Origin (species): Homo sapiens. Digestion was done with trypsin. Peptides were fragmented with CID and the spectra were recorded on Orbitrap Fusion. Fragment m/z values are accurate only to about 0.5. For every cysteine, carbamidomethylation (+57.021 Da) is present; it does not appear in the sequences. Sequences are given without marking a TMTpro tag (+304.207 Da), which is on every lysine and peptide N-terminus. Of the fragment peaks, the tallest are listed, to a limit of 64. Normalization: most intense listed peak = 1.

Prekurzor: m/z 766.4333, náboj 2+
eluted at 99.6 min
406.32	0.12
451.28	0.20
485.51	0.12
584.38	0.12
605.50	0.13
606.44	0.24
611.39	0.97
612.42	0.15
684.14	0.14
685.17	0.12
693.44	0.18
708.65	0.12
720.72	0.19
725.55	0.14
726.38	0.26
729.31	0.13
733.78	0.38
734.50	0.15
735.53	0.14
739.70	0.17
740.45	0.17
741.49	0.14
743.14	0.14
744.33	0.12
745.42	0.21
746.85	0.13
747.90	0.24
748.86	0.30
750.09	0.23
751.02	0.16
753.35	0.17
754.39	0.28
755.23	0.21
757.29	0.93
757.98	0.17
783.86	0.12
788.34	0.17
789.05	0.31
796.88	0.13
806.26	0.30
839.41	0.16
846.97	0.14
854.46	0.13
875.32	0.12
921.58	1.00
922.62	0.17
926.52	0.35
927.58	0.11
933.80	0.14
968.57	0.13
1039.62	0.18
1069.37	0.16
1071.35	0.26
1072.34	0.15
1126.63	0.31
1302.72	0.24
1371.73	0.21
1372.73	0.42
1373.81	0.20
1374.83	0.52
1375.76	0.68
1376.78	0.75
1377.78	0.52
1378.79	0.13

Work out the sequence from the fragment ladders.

A neutral mass of 1530.852 Da follows from the precursor at m/z 766.4333 with charge 2+.

Take water plus a proton (19.018) as the start and read the y series from the C-terminus:
y1 451.28: +432.26 = K(+304.21)
y2 611.39: +160.11 = C(+57.02)
y3 726.38: +114.99 = D
y4 839.41: +113.03 = L/I
y5 926.52: +87.11 = S
y6 1039.62: +113.10 = L/I
y7 1126.63: +87.01 = S
Subtracting the last y ion from MH+: 405.23 = T with the terminal +304.21

Take a proton (1.007) as the start and read the b series from the N-terminus:
b1 406.32: +405.31 = T with the terminal +304.21
b3 606.44: +200.12 = a gap that could be A + E, or L/I + S, or T + V
b4 693.44: +87.00 = S
b6 921.58: +228.14 = a gap that could be D + L/I, or E + V, or M + P, or N + N
From the end of the b ladder to the whole peptide (MH+, less water): 592.27 = a gap that could be C(+57.02) + K(+304.21)

The spectrum is assigned to TSLSLDCK, calculated mass 1530.857 Da. Caveat: nothing in these steps tells L from I.

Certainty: 0.99
Ions assigned:
406.32,b1+
451.28,y1+
606.44,b3+
611.39,y2+
612.42,y2+ M+1
693.44,b4+
726.38,y3+
757.29,parent-H2O++
839.41,y4+
921.58,b6+
922.62,b6+ M+1
926.52,y5+
927.58,y5+ M+1
1039.62,y6+
1126.63,y7+